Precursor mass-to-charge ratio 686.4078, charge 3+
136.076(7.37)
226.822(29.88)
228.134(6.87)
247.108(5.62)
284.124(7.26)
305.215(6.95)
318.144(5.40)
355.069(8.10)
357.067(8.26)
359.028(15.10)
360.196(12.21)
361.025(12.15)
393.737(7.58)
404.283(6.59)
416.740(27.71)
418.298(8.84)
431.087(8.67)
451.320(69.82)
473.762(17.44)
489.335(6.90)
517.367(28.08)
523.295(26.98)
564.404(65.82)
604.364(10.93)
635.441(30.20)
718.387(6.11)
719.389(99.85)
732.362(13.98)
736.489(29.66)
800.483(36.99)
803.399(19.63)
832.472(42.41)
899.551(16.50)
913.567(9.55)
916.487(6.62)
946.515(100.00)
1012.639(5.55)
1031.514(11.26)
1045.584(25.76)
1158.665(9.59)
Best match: (tmtpro)-LADDINVLYTAIK(tmtpro) 99%
Modified residues: a TMTpro tag on the N-terminus and a TMTpro tag on K13
Precursor mass error: -2.4 ppm
Matched intensity: 62%
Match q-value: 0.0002
Neutral mass: 2056.202 Da
Stretches of unproven order: none
Ions assigned: 451.320 y1 | 564.404 y2 | 635.441 y3 | 736.489 y4 | 899.551 y5 | 1012.639 y6 | 418.298 b1 | 489.335 b2 | 604.364 b3 | 719.389 b4 | 832.472 b5 | 946.515 b6 | 1045.584 b7 | 1158.665 b8 | 228.134 int(IN) | 136.076 Imm-Y | 305.215 intact tag

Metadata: The proteins underwent trypsin digestion. Mass spectrometer used: Orbitrap Fusion Lumos.